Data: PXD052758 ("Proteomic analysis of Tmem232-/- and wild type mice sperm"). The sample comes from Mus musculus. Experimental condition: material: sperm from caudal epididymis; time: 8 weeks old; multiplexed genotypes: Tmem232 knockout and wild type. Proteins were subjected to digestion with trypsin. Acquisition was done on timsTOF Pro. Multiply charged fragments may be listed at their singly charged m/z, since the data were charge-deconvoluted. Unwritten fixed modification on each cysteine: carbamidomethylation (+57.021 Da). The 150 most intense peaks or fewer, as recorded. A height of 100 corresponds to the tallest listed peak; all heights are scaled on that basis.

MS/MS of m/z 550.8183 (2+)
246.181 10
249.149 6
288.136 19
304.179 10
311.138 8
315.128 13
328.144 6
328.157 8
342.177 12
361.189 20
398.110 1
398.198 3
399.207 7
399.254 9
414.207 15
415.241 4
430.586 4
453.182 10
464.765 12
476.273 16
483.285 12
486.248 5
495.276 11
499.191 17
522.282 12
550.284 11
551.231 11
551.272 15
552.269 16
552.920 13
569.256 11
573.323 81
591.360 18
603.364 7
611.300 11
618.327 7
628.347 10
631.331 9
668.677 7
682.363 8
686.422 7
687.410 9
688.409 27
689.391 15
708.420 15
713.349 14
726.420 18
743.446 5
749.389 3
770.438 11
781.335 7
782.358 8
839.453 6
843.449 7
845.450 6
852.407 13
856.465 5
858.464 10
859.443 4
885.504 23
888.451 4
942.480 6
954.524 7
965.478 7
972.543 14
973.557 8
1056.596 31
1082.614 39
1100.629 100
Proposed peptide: KSAQIPTEVK
Estimated probability: 0.99
Molecular formula: C48H85N13O16
Calculated monoisotopic mass: 1099.6237 Da
Matched intensity: 31%
Cleavages seen: 7 of 9
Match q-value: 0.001
Precursor neutral mass: 1099.622 Da
Ion assignments: 246.181: y2, 304.179: b6-H2O 2+, 398.198: b4-NH3, 476.273: y4, 573.323: y5, 726.420: b7, 885.504: y8, 954.524: b9, 972.543: y9, 1100.629: prec